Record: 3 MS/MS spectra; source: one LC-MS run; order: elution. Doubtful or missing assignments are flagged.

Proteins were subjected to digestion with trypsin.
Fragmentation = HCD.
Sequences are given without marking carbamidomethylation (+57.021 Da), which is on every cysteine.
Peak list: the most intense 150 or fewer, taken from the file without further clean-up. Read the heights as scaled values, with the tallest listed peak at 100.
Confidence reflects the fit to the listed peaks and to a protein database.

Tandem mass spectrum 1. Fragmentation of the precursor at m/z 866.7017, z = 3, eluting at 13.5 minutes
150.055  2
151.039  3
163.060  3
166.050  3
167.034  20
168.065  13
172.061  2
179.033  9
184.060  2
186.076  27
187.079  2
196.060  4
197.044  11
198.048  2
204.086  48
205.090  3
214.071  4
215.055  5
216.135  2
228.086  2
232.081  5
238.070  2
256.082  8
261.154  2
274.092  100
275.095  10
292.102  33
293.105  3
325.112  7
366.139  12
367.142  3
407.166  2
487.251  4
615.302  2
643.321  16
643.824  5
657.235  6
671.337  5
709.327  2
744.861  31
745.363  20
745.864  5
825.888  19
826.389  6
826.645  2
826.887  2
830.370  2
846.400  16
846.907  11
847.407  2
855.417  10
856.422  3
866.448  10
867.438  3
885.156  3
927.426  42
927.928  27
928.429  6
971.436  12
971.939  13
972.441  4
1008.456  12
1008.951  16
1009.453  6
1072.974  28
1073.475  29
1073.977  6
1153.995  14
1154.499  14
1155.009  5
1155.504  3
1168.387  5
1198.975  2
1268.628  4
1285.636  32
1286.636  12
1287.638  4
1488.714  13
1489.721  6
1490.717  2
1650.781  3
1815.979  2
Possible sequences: not identified

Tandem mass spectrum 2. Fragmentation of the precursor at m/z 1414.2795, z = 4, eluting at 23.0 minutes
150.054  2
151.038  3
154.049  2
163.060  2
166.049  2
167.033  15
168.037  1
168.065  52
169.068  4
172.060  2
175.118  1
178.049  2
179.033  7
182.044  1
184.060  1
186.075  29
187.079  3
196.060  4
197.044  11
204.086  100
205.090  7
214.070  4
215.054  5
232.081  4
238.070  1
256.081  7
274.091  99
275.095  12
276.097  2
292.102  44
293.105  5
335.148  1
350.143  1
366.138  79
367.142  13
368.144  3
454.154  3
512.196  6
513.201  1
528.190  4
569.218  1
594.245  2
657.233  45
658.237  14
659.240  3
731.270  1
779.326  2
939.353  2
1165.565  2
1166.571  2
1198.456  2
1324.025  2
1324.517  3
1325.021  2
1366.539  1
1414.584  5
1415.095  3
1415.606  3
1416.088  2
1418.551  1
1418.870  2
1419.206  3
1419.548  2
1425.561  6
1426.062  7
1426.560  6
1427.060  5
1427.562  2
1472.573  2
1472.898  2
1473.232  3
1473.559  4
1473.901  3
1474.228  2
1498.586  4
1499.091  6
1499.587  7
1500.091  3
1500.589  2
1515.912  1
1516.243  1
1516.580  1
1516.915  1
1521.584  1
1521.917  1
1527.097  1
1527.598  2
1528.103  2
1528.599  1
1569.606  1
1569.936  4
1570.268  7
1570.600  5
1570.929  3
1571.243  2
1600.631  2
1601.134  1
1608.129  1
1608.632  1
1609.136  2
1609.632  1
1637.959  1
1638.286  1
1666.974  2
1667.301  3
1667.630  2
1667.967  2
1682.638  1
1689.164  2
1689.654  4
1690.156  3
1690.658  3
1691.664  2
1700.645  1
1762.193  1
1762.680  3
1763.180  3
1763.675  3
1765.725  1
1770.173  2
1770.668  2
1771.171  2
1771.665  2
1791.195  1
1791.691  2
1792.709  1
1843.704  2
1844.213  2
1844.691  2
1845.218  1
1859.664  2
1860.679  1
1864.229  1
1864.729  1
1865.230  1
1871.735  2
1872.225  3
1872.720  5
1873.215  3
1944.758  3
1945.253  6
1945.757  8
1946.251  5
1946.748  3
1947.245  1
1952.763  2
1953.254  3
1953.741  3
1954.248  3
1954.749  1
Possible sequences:
1. KEN[Glycan:HexNAc5Hex6Fuc1NeuAc3]SSEICSNNGECVCGQCVCR (confidence 0.90)
Bonds covered: 7 of 21
Assigned peaks: 168.065 HexNAc-2H2O oxonium; 169.068 HexNAc-2H2O oxonium+i; 175.118 y1; 186.075 HexNAc-H2O oxonium; 187.079 HexNAc-H2O oxonium+i; 204.086 HexNAc oxonium; 205.090 HexNAc oxonium+i; 274.091 NeuAc-H2O oxonium; 275.095 NeuAc-H2O oxonium+i; 276.097 NeuAc-H2O oxonium+2i; 292.102 NeuAc oxonium; 293.105 NeuAc oxonium+i; 335.148 y2; 366.138 HexHexNAc oxonium; 367.142 HexHexNAc oxonium+i; 368.144 HexHexNAc oxonium+2i; 512.196 HexHexNAcFuc oxonium; 513.201 HexHexNAcFuc oxonium+i; 528.190 Hex2HexNAc oxonium; 594.245 y4; 657.233 HexHexNAcNeuAc oxonium; 658.237 HexHexNAcNeuAc oxonium+i; 659.240 HexHexNAcNeuAc oxonium+2i; 779.326 y6; 939.353 y7; 1198.456 y9; 1324.025 Y0^2; 1324.517 Y0^2+i; 1325.021 Y0^2+2i; 1425.561 Y1^2; 1426.062 Y1^2+i; 1426.560 Y1^2+2i; 1427.060 Y1^2+3i; 1527.097 Y2^2; 1527.598 Y2^2+i; 1528.103 Y2^2+2i; 1528.599 Y2^2+3i; 1608.129 Y3^2; 1608.632 Y3^2+i; 1609.136 Y3^2+2i; 1609.632 Y3^2+3i; 1689.164 Y4^2; 1689.654 Y4^2+i; 1690.156 Y4^2+2i; 1690.658 Y4^2+3i; 1770.173 Y5^2; 1770.668 Y5^2+i; 1771.171 Y5^2+2i; 1771.665 Y5^2+3i; 1859.664 y15; 1860.679 y15+i

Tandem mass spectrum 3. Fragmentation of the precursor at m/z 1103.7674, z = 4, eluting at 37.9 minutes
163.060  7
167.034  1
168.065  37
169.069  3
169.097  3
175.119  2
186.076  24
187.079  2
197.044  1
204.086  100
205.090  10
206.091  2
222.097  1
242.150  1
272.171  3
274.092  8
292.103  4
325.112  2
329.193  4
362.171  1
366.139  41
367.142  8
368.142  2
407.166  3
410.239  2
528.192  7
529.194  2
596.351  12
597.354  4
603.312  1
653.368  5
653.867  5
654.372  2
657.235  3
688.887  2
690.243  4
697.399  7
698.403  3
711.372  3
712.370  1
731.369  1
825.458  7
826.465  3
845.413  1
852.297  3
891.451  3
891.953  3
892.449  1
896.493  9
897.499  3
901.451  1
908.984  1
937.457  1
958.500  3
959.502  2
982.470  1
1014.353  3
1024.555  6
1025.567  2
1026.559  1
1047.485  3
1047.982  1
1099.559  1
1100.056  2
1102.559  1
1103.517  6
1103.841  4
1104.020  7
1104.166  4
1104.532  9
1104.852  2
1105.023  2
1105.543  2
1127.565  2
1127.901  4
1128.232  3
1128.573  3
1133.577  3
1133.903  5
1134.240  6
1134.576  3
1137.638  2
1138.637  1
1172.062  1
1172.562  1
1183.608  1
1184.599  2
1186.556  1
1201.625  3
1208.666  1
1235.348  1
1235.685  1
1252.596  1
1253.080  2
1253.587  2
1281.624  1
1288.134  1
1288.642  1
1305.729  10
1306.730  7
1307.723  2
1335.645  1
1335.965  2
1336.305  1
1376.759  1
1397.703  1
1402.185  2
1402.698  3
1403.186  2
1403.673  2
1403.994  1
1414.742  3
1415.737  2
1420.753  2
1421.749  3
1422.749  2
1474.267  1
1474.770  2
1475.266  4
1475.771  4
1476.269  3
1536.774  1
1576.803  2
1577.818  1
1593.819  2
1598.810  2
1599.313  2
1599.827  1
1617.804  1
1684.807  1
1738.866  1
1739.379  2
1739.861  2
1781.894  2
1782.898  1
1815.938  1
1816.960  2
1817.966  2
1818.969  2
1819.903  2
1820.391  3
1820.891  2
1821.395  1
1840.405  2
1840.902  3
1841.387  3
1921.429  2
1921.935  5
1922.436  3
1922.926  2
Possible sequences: not identified